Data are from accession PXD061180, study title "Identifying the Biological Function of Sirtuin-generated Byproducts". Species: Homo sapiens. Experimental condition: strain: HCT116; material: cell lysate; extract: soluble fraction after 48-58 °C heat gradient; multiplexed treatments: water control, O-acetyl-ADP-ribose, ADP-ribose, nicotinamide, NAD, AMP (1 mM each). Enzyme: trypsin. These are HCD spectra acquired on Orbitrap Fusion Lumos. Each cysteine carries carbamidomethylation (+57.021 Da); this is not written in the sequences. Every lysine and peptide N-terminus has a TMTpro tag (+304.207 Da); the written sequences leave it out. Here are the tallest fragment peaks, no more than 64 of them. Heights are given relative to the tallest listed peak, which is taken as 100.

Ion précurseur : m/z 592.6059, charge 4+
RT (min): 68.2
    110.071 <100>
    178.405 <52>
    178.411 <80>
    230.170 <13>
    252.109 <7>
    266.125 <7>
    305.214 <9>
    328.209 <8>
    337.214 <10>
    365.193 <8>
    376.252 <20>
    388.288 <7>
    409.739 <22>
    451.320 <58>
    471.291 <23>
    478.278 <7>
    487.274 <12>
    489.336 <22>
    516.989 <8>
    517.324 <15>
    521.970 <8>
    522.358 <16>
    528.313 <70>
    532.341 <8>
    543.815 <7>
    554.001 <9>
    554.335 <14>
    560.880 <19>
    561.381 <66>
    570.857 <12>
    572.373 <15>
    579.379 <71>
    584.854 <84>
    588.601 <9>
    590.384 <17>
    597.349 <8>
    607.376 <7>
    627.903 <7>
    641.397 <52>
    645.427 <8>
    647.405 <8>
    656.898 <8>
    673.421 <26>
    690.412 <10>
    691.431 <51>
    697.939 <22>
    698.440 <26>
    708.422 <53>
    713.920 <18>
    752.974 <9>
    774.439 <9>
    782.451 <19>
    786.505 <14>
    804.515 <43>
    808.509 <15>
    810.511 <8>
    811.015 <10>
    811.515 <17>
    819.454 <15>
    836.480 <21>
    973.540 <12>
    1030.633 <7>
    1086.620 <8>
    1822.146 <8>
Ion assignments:
m/z 451.320: y1
m/z 522.358: y2
m/z 579.379: y3
m/z 708.422: y4
m/z 836.480: y5
m/z 973.540: y6
m/z 487.274: y6²⁺
m/z 1086.620: y7
m/z 543.815: y7²⁺
m/z 656.898: y9²⁺
m/z 713.920: y10²⁺
m/z 782.451: y11²⁺
m/z 521.970: y11³⁺
m/z 376.252: b1
m/z 489.336: b2
m/z 590.384: b3
m/z 691.431: b4
m/z 804.515: b5
m/z 471.291: b6²⁺
m/z 528.313: b7²⁺
m/z 584.854: b8²⁺
m/z 641.397: b9²⁺
m/z 697.939: b10²⁺
m/z 554.001: b12³⁺
m/z 690.412: y4-H2O
m/z 819.454: y5-NH3
m/z 409.739: y5-H2O²⁺
m/z 572.373: b3-H2O
m/z 673.421: b4-H2O
m/z 786.505: b5-H2O
m/z 252.109: internal HN
m/z 266.125: internal HQ
m/z 365.193: internal LHN
m/z 478.278: internal LHNL
m/z 110.071: imm H
m/z 305.214: intact tag
m/z 554.335: b12³⁺ 13C
m/z 698.440: b10²⁺ 13C
Best match: AITTLHNLLLHQEGAK
ID confidence: 99%
PTMs: only the fixed ones | Monoisotopic mass: 2366.3931 Da | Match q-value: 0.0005 | Observed mass: 2366.394 Da | Peptide ends: one end was not made by the enzyme | Stretches of unproven order: none